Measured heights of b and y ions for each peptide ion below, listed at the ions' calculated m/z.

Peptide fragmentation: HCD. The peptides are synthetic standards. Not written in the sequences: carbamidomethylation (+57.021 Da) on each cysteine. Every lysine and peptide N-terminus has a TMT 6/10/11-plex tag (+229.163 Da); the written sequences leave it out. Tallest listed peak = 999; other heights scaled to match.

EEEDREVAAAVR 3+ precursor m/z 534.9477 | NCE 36
175.12 669 y1
274.19 30 y2
345.22 90 y3
359.21 110 b1
416.26 230 y4
436.26 869 y8^2
444.72 220 b5^2
487.30 490 y5
488.26 190 b2
493.77 759 y9^2
509.24 110 b6^2
558.29 180 y10^2
558.77 100 b7^2
586.37 270 y6
594.29 210 b8^2
617.30 430 b3
622.82 160 y11^2
629.81 629 b9^2
665.33 999 b10^2
714.86 340 b11^2
715.41 290 y7
732.32 360 b4
1329.65 30 b10

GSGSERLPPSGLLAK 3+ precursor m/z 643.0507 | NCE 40
287.19 110 b1
374.22 60 b2
376.28 719 y1
402.21 999 b6^2
431.25 120 b3
447.31 599 y2
457.80 70 y7^2
458.76 70 b7^2
506.32 480 y8^2
507.28 30 b8^2
518.28 270 b4
555.81 30 b9^2
560.40 380 y3
627.84 130 b11^2
640.92 130 y10^2
647.32 330 b5
673.48 80 y4
684.38 240 b12^2
730.50 170 y5
740.92 180 b13^2
776.44 140 b14^2
777.46 80 y13^2
803.42 130 b6
817.53 260 y6
820.98 70 y14^2
914.59 470 y7
916.50 70 b7
1011.64 639 y8
1124.72 110 y9
1254.66 40 b11
1367.75 40 b12

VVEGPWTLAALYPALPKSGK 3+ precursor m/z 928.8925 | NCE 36
329.24 250 b1
376.28 350 y1
428.31 130 b2
433.30 70 y2
487.82 410 y5^2
520.33 70 y3
544.37 130 y6^2
557.35 220 b3
614.37 210 b4
628.41 659 y8^2
709.94 190 y9^2
766.48 30 y10^2
837.52 40 y12^2
897.50 200 b6
974.64 899 y5
998.55 280 b7
1087.72 160 y6
1111.63 150 b8
1158.76 130 y7
1182.67 190 b9
1253.71 350 b10
1255.81 999 y8
1366.79 160 b11
1418.88 220 y9
1529.86 110 b12
1603.00 50 y11

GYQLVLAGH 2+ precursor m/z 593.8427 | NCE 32
156.08 999 y1
213.10 360 y2
284.14 180 y3
397.22 110 y4
496.29 20 y5
578.31 90 b3
691.40 190 b4
790.47 310 b5
903.55 210 b6
974.59 190 b7
1031.61 260 b8